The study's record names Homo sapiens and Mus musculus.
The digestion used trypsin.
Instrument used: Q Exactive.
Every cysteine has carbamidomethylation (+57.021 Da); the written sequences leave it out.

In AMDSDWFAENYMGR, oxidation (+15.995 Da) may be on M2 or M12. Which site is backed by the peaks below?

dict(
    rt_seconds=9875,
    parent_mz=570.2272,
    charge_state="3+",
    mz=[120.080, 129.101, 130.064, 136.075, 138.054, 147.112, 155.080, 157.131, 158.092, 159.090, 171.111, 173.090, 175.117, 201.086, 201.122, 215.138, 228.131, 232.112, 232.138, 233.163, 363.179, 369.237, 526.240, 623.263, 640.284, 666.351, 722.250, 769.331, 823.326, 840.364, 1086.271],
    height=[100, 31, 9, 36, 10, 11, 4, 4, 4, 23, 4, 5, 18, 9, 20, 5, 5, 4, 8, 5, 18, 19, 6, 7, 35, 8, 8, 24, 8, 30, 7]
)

On the basis of y5 at 640.284, y6 at 769.331 and y7 at 840.364, the site that fits is M2, not M12. The answer is M2, corresponding to AM[Oxidation]DSDWFAENYMGR.

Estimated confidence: 99%
Labelled peaks:
120.080: immonium F
136.075: immonium Y
155.080: b2-CH4SO
158.092: y1-NH3
159.090: immonium W
173.090: int. AE-CO
175.117: y1
201.086: int. AE
232.138: y2
363.179: y3
526.240: y4
623.263: y5-NH3
640.284: y5
722.250: b6
769.331: y6
823.326: y7-NH3
840.364: y7